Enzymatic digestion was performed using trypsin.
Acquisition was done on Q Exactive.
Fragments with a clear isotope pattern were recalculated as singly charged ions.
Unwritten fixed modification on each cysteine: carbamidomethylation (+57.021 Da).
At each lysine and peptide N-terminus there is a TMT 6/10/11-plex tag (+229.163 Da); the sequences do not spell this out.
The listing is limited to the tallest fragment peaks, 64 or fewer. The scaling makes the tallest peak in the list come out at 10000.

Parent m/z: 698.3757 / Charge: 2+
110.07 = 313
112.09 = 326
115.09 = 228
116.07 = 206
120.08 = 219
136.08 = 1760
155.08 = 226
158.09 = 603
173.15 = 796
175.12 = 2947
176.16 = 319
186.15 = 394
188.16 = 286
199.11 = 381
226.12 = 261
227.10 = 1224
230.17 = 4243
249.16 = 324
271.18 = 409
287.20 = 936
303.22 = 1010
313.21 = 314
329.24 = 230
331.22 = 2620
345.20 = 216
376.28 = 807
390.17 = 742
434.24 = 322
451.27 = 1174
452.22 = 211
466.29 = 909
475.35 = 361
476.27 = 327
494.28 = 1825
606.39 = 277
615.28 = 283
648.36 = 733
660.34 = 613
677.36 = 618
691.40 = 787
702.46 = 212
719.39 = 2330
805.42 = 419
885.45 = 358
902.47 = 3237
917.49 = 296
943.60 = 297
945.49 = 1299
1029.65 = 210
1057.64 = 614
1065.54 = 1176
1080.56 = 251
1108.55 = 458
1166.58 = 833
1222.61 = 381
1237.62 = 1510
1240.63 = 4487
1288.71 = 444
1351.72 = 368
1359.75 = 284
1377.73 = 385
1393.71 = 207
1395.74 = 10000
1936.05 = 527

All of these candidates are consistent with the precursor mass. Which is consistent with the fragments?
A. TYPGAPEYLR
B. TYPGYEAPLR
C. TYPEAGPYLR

A fits best. Count of matched b and y ions: 12 for A, 8 for B and 9 for C.

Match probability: 0.99
Ions assigned: immonium R-17 (112.09) | immonium Y (136.08) | internal PG (155.08) | y1-17 (158.09) | y1 (175.12) | internal PE-28 (199.11) | internal PGA (226.12) | internal PE (227.10) | tag ion (230.17) | y2-17 (271.18) | a1 (303.22) | b1 (331.22) | internal PEY (390.17) | y3-17 (434.24) | y3 (451.27) | internal PGAPE (452.22) | a2 (466.29) | b2-18 (476.27) | b2 (494.28) | internal PGAPEY (615.28) | b4 (648.36) | y5-17 (660.34) | y5 (677.36) | a5 (691.40) | b5 (719.39) | y7 (805.42) | y8-17 (885.45) | y8 (902.47) | a7 (917.49) | b7 (945.49) | y9 (1065.54) | a8 (1080.56) | b8 (1108.55) | precursor (1395.74)